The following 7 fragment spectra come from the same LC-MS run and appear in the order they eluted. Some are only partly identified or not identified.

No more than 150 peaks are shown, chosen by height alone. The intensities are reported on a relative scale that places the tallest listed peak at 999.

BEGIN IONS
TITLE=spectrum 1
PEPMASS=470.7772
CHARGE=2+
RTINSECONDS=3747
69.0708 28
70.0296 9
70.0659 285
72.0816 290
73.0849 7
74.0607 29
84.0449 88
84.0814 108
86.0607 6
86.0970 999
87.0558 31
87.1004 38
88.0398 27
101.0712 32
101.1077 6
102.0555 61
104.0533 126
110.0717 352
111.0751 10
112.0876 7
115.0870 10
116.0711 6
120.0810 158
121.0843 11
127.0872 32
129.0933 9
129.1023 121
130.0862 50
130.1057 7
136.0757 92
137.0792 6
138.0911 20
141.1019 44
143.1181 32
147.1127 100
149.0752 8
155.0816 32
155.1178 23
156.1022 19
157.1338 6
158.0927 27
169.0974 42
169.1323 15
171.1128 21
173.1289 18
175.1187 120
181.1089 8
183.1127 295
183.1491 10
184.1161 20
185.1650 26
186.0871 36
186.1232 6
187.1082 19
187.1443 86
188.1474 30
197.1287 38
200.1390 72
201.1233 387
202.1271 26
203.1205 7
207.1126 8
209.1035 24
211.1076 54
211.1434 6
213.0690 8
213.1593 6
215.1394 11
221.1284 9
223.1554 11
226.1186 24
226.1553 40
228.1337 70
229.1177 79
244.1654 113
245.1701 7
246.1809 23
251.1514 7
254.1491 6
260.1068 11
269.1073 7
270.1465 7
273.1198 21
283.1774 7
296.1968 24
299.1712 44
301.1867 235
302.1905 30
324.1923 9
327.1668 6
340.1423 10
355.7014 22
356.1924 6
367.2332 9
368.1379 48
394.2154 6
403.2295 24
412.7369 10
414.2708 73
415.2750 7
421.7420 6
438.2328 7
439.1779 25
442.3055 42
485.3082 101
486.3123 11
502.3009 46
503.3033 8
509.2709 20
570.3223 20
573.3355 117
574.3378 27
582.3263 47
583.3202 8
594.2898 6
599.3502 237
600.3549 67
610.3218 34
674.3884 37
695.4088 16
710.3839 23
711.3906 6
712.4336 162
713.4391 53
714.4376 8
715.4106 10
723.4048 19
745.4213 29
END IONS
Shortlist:
1. EVINALGPK - confident, 99%
Peak assignments: [(147.1127, "y1"), (244.1654, "y2"), (301.1867, "y3"), (414.2708, "y4"), (485.3082, "y5"), (599.3502, "y6"), (712.4336, "y7"), (229.1177, "b2"), (129.1023, "y1-H2O"), (130.0862, "y1-NH3"), (226.1553, "y2-H2O"), (283.1774, "y3-H2O"), (582.3263, "y6-NH3"), (695.4088, "y7-NH3"), (211.1076, "b2-H2O"), (324.1923, "b3-H2O"), (438.2328, "b4-H2O"), (509.2709, "b5-H2O"), (102.0555, "a1"), (201.1233, "a2"), (127.0872, "GP-CO internal"), (143.1181, "LG-CO internal"), (155.0816, "GP internal"), (158.0927, "NA-CO internal"), (171.1128, "LG internal"), (185.1650, "VI-CO internal"), (186.0871, "NA internal"), (200.1390, "IN-CO internal"), (213.1593, "VI internal"), (228.1337, "IN internal"), (299.1712, "INA internal"), (356.1924, "NALG internal"), (70.0659, "immonium P"), (72.0816, "immonium V"), (84.0449, "immonium E-H2O"), (84.0814, "immonium K-NH3"), (86.0970, "immonium L/I"), (87.0558, "immonium N"), (101.1077, "immonium K"), (73.0849, "immonium V isotope"), (87.1004, "immonium L/I isotope"), (130.1057, "y1-H2O isotope"), (202.1271, "a2 isotope"), (245.1701, "y2 isotope"), (302.1905, "y3 isotope"), (415.2750, "y4 isotope"), (486.3123, "y5 isotope"), (600.3549, "y6 isotope"), (713.4391, "y7 isotope"), (714.4376, "y7 2nd isotope")]

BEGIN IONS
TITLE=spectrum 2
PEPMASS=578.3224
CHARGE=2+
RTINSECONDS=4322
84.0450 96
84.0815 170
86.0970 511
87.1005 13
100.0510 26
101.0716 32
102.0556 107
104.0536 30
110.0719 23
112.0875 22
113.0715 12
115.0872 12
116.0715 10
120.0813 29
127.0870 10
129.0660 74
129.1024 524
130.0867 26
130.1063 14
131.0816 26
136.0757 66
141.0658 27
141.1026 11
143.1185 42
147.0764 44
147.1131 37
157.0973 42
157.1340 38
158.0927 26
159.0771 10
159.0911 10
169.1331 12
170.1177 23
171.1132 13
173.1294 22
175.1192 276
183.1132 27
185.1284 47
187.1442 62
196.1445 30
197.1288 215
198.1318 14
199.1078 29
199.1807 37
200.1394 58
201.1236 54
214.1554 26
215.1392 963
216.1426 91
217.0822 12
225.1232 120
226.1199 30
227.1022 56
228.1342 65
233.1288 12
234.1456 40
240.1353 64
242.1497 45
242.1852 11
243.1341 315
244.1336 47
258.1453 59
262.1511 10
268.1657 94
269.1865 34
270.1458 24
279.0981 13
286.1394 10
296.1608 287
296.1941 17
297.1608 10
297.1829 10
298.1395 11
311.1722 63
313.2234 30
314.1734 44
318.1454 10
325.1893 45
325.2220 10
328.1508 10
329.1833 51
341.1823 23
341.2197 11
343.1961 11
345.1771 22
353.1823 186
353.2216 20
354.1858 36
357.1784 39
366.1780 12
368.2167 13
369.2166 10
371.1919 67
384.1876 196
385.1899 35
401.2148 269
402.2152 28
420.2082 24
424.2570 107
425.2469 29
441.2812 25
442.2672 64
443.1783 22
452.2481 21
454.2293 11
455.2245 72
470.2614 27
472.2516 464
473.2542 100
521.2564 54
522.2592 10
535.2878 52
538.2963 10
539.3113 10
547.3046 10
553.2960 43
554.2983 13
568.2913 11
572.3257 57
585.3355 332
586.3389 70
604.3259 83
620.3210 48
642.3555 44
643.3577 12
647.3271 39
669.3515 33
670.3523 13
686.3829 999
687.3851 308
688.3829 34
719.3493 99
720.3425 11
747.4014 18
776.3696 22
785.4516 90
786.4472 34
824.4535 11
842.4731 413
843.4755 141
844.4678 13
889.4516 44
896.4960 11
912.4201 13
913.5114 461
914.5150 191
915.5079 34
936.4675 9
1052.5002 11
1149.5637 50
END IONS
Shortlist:
1. ELAGVTIAPER - confident, 99%
Peak assignments: [(175.1192, "y1"), (401.2148, "y3"), (472.2516, "y4"), (585.3355, "y5"), (686.3829, "y6"), (785.4516, "y7"), (842.4731, "y8"), (913.5114, "y9"), (243.1341, "b2"), (314.1734, "b3"), (371.1919, "b4"), (470.2614, "b5"), (158.0927, "y1-NH3"), (384.1876, "y3-NH3"), (455.2245, "y4-NH3"), (669.3515, "y6-NH3"), (225.1232, "b2-H2O"), (296.1608, "b3-H2O"), (353.1823, "b4-H2O"), (452.2481, "b5-H2O"), (553.2960, "b6-H2O"), (102.0556, "a1"), (215.1392, "a2"), (343.1961, "a4"), (442.2672, "a5"), (101.0716, "AG-CO internal"), (129.0660, "AG internal"), (129.1024, "GV-CO internal"), (157.0973, "GV internal"), (157.1340, "LA-CO internal"), (173.1294, "VT-CO internal"), (183.1132, "VT-H2O internal"), (185.1284, "LA internal"), (199.1078, "PE-CO internal"), (201.1236, "VT internal"), (227.1022, "PE internal"), (228.1342, "AGV internal"), (240.1353, "GVT-H2O internal"), (242.1497, "LAG internal"), (258.1453, "GVT internal"), (298.1395, "APE internal"), (329.1833, "AGVT internal"), (341.2197, "LAGV internal"), (84.0450, "immonium E-H2O"), (86.0970, "immonium L/I"), (112.0875, "immonium R-NH3"), (87.1005, "immonium L/I isotope"), (130.1063, "GV-CO internal isotope"), (216.1426, "a2 isotope"), (354.1858, "b4-H2O isotope"), (385.1899, "y3-NH3 isotope"), (402.2152, "y3 isotope"), (473.2542, "y4 isotope"), (554.2983, "b6-H2O isotope"), (586.3389, "y5 isotope"), (670.3523, "y6-NH3 isotope"), (687.3851, "y6 isotope"), (688.3829, "y6 2nd isotope"), (843.4755, "y8 isotope"), (914.5150, "y9 isotope")]

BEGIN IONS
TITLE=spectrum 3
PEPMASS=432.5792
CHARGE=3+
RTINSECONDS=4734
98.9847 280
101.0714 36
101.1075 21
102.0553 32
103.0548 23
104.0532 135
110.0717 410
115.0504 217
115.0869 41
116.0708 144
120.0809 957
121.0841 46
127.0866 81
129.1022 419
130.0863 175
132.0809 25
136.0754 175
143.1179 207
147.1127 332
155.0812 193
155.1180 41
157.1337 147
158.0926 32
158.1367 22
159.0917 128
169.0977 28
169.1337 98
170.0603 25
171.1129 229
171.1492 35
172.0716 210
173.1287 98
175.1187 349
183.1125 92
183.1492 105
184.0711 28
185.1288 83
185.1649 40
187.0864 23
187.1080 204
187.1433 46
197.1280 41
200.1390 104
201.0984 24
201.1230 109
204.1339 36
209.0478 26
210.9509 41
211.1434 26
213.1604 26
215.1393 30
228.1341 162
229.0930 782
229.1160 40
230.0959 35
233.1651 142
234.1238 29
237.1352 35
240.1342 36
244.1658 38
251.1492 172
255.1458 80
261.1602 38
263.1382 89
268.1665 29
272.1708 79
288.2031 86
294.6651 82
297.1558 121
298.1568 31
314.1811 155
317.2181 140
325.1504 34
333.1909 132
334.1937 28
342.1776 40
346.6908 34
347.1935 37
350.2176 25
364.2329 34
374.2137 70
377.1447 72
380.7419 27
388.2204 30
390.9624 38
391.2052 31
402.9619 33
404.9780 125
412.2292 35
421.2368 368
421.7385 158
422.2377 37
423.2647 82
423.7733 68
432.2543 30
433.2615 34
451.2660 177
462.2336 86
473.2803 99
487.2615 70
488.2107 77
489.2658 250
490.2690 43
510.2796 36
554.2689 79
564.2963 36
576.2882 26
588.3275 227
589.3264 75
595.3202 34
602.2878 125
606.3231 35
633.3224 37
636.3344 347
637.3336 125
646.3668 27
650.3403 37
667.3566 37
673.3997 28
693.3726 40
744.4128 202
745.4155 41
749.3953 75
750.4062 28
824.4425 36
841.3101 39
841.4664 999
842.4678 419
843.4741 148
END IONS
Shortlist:
1. IGGNLPGVHYIR - confident, 99%
Peak assignments: [(175.1187, "y1"), (288.2031, "y2"), (451.2660, "y3"), (588.3275, "y4"), (294.6651, "y4++"), (744.4128, "y6"), (841.4664, "y7"), (421.2368, "y7++"), (171.1129, "b2"), (228.1341, "b3"), (342.1776, "b4"), (158.0926, "y1-NH3"), (824.4425, "y7-NH3"), (325.1504, "b4-NH3"), (143.1179, "a2"), (200.1390, "a3"), (314.1811, "a4"), (229.0930, "GGN internal"), (268.1665, "LPG internal"), (391.2052, "PGVH internal"), (554.2689, "PGVHY internal"), (667.3566, "PGVHYI internal"), (110.0717, "immonium H"), (136.0754, "immonium Y"), (230.0959, "GGN internal isotope"), (421.7385, "y7++ isotope"), (422.2377, "y7++ 2nd isotope"), (589.3264, "y4 isotope"), (745.4155, "y6 isotope"), (842.4678, "y7 isotope"), (843.4741, "y7 2nd isotope")]

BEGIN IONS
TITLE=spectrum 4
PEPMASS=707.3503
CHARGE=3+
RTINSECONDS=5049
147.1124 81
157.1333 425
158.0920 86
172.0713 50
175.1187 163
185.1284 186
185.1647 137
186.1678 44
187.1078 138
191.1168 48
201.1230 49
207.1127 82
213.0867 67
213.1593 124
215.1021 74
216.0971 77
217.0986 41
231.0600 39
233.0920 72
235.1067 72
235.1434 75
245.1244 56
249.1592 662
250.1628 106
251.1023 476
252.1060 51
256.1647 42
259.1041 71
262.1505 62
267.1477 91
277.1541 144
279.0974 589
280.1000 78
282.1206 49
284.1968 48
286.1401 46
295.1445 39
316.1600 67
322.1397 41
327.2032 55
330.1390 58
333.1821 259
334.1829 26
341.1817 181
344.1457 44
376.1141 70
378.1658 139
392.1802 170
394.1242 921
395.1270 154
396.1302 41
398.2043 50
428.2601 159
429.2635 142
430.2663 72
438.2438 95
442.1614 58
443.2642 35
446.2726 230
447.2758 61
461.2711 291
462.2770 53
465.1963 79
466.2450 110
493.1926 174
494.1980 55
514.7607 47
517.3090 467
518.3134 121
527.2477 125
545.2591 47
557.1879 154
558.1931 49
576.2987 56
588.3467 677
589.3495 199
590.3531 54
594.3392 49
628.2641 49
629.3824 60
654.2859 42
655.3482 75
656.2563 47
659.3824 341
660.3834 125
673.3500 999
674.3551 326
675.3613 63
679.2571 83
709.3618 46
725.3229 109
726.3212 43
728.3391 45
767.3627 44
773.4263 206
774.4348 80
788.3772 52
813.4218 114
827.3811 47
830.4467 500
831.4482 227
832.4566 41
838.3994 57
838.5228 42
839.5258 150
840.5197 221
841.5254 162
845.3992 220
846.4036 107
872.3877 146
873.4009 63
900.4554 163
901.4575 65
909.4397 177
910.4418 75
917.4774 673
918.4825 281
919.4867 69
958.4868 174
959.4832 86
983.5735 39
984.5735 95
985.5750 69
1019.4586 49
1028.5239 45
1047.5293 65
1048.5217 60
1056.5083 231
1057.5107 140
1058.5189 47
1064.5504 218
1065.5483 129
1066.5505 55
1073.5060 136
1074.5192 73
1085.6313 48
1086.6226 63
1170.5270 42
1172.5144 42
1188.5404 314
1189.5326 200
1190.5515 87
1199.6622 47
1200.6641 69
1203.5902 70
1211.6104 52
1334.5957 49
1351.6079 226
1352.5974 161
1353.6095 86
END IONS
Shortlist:
1. ALSGHKDEAFFSGNAAALASR - fairly confident, 90%
Peak assignments: [(175.1187, "y1"), (262.1505, "y2"), (446.2726, "y4"), (517.3090, "y5"), (588.3467, "y6"), (659.3824, "y7"), (773.4263, "y8"), (830.4467, "y9"), (917.4774, "y10"), (1064.5504, "y11"), (1211.6104, "y12"), (185.1284, "b2"), (466.2450, "b5"), (594.3392, "b6"), (709.3618, "b7"), (838.3994, "b8"), (909.4397, "b9"), (1056.5083, "b10"), (1203.5902, "b11"), (158.0920, "y1-NH3"), (245.1244, "y2-NH3"), (316.1600, "y3-NH3"), (428.2601, "y4-H2O"), (813.4218, "y9-NH3"), (900.4554, "y10-NH3"), (1047.5293, "y11-NH3"), (157.1333, "a2"), (438.2438, "a5"), (256.1647, "AAL internal"), (259.1041, "SGN internal"), (282.1206, "SGH internal"), (327.2032, "AAAL internal"), (330.1390, "SGNA internal"), (447.2758, "y4 isotope"), (518.3134, "y5 isotope"), (589.3495, "y6 isotope"), (590.3531, "y6 2nd isotope"), (660.3834, "y7 isotope"), (774.4348, "y8 isotope"), (831.4482, "y9 isotope"), (832.4566, "y9 2nd isotope"), (901.4575, "y10-NH3 isotope"), (910.4418, "b9 isotope"), (918.4825, "y10 isotope"), (919.4867, "y10 2nd isotope"), (1057.5107, "b10 isotope"), (1058.5189, "b10 2nd isotope"), (1065.5483, "y11 isotope"), (1066.5505, "y11 2nd isotope")]

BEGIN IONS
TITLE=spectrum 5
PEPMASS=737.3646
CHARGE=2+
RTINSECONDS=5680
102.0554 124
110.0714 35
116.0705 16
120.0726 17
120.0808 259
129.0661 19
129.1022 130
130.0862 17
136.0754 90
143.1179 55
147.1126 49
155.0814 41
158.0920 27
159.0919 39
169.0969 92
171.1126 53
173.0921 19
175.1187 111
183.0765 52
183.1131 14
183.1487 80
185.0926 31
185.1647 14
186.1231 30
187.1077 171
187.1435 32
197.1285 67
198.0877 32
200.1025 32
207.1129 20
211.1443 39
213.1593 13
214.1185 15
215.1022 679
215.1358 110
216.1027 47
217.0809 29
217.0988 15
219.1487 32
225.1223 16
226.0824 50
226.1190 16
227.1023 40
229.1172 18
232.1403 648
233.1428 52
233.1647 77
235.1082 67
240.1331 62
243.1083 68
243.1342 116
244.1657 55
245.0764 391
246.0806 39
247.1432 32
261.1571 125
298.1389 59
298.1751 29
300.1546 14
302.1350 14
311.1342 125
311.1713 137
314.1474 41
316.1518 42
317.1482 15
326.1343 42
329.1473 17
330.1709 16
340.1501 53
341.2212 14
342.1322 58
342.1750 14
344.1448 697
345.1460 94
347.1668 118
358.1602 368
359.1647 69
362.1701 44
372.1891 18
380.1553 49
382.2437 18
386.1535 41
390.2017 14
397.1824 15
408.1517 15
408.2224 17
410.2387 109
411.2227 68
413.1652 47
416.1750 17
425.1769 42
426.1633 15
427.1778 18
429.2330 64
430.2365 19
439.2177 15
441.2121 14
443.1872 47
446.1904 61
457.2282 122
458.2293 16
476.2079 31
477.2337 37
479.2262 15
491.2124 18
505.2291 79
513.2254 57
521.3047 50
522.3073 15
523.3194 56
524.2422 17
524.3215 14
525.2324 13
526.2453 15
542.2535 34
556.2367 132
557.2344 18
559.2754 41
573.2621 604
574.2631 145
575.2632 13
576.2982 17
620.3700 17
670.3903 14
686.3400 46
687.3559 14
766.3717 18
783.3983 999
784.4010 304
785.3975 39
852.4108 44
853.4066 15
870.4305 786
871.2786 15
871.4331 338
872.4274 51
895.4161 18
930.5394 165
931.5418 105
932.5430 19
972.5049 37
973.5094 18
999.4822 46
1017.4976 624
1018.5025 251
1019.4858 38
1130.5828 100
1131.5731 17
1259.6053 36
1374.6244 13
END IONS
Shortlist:
1. VDELFSPIPEDGR - confident, 99%
Peak assignments: [(175.1187, "y1"), (232.1403, "y2"), (347.1668, "y3"), (476.2079, "y4"), (573.2621, "y5"), (686.3400, "y6"), (783.3983, "y7"), (870.4305, "y8"), (1017.4976, "y9"), (1130.5828, "y10"), (215.1022, "b2"), (344.1448, "b3"), (457.2282, "b4"), (158.0920, "y1-NH3"), (556.2367, "y5-NH3"), (766.3717, "y7-NH3"), (999.4822, "y9-H2O"), (326.1343, "b3-H2O"), (439.2177, "b4-H2O"), (187.1077, "a2"), (316.1518, "a3"), (429.2330, "a4"), (183.1487, "PI-CO internal"), (185.0926, "SP internal"), (207.1129, "FS-CO internal"), (211.1443, "PI internal"), (217.0809, "DE-CO internal"), (217.0988, "FS-H2O internal"), (225.1223, "EL-H2O internal"), (227.1023, "PE internal"), (233.1647, "LF-CO internal"), (235.1082, "FS internal"), (243.1342, "EL internal"), (245.0764, "DE internal"), (261.1571, "LF internal"), (298.1751, "SPI internal"), (340.1501, "DEL-H2O internal"), (358.1602, "DEL internal"), (372.1891, "ELF-H2O internal"), (390.2017, "ELF internal"), (477.2337, "ELFS internal"), (505.2291, "DELF internal"), (102.0554, "immonium E"), (120.0808, "immonium F"), (233.1428, "y2 isotope"), (246.0806, "DE internal isotope"), (345.1460, "b3 isotope"), (359.1647, "DEL internal isotope"), (430.2365, "a4 isotope"), (458.2293, "b4 isotope"), (574.2631, "y5 isotope"), (575.2632, "y5 2nd isotope"), (784.4010, "y7 isotope"), (785.3975, "y7 2nd isotope"), (871.4331, "y8 isotope"), (1018.5025, "y9 isotope")]

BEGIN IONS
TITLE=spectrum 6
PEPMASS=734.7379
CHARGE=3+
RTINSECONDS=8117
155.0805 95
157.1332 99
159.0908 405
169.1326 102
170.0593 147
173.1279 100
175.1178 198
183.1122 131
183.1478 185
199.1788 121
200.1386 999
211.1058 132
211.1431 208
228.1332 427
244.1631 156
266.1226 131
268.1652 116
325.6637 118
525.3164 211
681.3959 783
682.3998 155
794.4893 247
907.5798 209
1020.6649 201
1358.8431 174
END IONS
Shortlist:
1. NLNSWNDPLGALIIGVHQLK - fairly confident, 90%
Peak assignments: [(525.3164, "y4"), (681.3959, "y6"), (794.4893, "y7"), (907.5798, "y8"), (1020.6649, "y9"), (1358.8431, "y13"), (228.1332, "b2"), (211.1058, "b2-NH3"), (200.1386, "a2"), (183.1478, "PL-CO internal"), (211.1431, "PL internal"), (266.1226, "HQ internal"), (268.1652, "PLG internal"), (159.0908, "immonium W"), (682.3998, "y6 isotope")]

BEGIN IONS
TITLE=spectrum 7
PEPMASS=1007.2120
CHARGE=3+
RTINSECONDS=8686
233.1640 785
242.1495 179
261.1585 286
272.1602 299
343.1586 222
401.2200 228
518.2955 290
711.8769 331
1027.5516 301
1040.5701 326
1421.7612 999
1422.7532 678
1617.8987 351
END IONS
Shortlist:
1. TAVFVLSTLQQVDPVPGQVAALVLC(cam)HTR - tentative, 60%
Peak assignments: [(1040.5701, "y9"), (1421.7612, "y13"), (1617.8987, "y15"), (272.1602, "b3"), (518.2955, "b5"), (401.2200, "b4-H2O"), (242.1495, "LQ internal"), (343.1586, "QVD internal"), (1422.7532, "y13 isotope")]

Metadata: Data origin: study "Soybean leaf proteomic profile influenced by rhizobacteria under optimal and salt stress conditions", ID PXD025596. Sample: Glycine max. The proteins underwent trypsin digestion. The measurements were made on Q Exactive HF.